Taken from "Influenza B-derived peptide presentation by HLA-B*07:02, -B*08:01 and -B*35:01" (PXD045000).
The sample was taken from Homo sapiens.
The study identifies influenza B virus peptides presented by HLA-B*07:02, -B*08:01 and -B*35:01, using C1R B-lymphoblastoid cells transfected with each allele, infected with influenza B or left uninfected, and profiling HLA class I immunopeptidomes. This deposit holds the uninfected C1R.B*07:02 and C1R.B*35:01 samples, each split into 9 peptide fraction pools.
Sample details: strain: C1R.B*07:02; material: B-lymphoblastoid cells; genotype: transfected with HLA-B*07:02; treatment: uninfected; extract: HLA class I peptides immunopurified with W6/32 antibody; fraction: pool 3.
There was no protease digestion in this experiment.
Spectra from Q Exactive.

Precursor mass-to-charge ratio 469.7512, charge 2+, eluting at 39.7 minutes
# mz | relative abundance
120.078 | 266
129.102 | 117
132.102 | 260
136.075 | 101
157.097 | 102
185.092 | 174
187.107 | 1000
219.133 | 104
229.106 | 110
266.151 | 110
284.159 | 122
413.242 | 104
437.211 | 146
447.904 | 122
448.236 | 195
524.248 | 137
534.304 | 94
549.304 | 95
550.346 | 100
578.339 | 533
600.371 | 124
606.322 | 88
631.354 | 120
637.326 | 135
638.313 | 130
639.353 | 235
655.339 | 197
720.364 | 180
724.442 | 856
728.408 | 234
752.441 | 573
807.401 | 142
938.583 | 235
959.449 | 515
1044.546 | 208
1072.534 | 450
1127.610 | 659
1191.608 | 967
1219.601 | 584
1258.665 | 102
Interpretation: SPVPPAGNSL
Match confidence: 99%
PTMs: none; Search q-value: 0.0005; Protein: Zinc finger protein 142 (ZNF142, P52746); Organism: Homo sapiens; Measured neutral mass: 937.488 Da; Order taken from the database: S1-P2, P4-A6
Fragment annotation:
132.102: y1
157.097: a2
185.092: b2
219.133: y2
266.151: b3-H2O
284.159: b3
549.304: b6
606.322: b7
637.326: y7-H2O
638.313: y7-NH3
655.339: y7
720.364: b8
807.401: b9